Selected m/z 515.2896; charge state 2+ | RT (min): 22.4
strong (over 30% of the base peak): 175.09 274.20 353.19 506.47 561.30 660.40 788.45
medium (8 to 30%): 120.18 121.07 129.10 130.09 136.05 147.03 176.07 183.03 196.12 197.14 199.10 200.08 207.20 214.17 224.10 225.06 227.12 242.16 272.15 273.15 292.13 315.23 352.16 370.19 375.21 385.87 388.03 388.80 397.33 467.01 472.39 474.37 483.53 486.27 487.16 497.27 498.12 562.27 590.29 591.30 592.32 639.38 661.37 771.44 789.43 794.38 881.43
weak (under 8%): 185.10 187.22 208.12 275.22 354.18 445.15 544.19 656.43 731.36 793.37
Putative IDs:
1. QLQVSVAER (confidence 0.99)
Modifications: none
Elemental formula: C43H76N14O15
Precursor mass error: +3.1 ppm
Explained intensity: 50%
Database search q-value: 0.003
Residues the ladder does not order: Q1-L2, A7-E8
Identified fragments:
175.09  y1
214.17  a2
224.10  b2-H2O
242.16  b2
352.16  b3-H2O
353.19  b3-NH3
354.18  b3-NH3 iso1
370.19  b3
375.21  y3
474.37  y4
506.47  p-H2O^2+
544.19  y5-NH3
561.30  y5
562.27  y5 iso1
660.40  y6
661.37  y6 iso1
771.44  y7-NH3
788.45  y7
789.43  y7 iso1

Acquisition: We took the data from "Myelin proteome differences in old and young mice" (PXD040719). Sample: Mus musculus. Sample conditions: strain: C57BL/6J; material: sciatic nerve myelin fraction (pooled nerves); extract: myelin isolated by sucrose gradient ultracentrifugation. Cleaved with trypsin. Instrument: Orbitrap Fusion Lumos; fragmentation: HCD. MS2 resolution: low (0.5 m/z tolerance).